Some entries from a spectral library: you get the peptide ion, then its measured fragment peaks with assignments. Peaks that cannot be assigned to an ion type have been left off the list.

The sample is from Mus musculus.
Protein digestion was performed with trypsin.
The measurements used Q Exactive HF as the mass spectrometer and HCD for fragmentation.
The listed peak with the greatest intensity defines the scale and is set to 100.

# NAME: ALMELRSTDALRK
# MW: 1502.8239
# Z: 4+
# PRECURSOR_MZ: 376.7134
Mass	I(rel)	ion
104.053	52.98	imm M
129.102	25.85	y1-H2O
130.087	19.56	y1-NH3
147.113	32.96	y1
157.134	69.04	a2
185.129	12.56	b2
233.095	12.90	int ME-CO
244.171	11.35	y4++
261.091	8.21	int ME
416.297	8.02	y3
440.575	4.53	y11+++
473.774	6.32	y8++
487.334	20.01	y4
530.318	55.22	y9++
585.834	13.44	y10-H2O++
586.332	18.04	y10-H2O++ isotope
594.838	100.00	y10++
602.360	6.73	y5
660.357	21.01	y11++
ID confidence: confident